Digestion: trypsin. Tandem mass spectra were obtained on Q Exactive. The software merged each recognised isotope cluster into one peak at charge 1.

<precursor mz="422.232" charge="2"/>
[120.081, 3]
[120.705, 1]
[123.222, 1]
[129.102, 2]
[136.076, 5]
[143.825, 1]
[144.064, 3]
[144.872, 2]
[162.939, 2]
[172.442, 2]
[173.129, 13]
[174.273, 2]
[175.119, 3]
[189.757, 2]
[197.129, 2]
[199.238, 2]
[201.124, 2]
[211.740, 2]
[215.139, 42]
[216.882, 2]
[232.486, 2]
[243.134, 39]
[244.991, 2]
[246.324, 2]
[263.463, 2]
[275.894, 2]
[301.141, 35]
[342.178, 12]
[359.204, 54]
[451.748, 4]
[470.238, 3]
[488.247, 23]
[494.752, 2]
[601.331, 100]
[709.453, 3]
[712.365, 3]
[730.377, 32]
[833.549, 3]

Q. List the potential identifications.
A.
- LEIEPSR - 99%

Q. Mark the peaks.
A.
y_1 175.12
a_2 215.14
b_2 243.13
y_3-NH3 342.18
y_3 359.20
y_4-H2O 470.24
y_4 488.25
y_5 601.33
y_6-H2O 712.37
y_6 730.38